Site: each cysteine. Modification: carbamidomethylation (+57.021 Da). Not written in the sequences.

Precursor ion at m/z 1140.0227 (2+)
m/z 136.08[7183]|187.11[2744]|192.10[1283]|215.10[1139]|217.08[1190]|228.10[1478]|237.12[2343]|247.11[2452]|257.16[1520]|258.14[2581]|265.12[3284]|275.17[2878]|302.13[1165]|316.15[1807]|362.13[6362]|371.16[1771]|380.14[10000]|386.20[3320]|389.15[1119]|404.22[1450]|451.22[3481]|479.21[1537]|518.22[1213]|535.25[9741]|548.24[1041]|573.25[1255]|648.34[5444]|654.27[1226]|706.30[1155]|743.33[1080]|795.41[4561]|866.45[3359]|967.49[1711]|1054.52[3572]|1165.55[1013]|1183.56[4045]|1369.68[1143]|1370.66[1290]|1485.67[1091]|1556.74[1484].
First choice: YTDVSSAADSVESTAFIMEQK (confident)
PTMs: none; Theoretical neutral mass: 2278.0311 Da; Intensity explained: 87%; Bond coverage: 13 of 20
Assigned peaks:
y2 275.17
y3 404.22
y4 535.25
y5 648.34
y6 795.41
y7 866.45
y8 967.49
y9 1054.52
y10 1183.56
y12 1369.68
b2 265.12
b3 380.14
b4 479.21
y2-H2O 257.16
y2-NH3 258.14
y3-H2O 386.20
y4-NH3 518.22
y10-H2O 1165.55
b2-H2O 247.11
b3-H2O 362.13
b5-H2O 548.24
b7-H2O 706.30
a2 237.12
a4 451.22
internal-VS 187.11
internal-DV 215.10
internal-TD 217.08
internal-DVS 302.13
internal-MEQ 389.15
immonium Y 136.08

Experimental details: The study provides deep-scale proteomes of cell lines used in SARS-CoV-2 research (Calu-3, Caco-2, ACE2-transfected A549 and Vero E6) and follows proteome changes in Vero E6 cells on viral infection. It also builds spectral libraries for DIA and PRM assays of SARS-CoV-2 proteins. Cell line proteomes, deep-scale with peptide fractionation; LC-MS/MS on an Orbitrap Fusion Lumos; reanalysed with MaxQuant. Digestion of the proteins employed trypsin. Spectrometer: Orbitrap Fusion Lumos.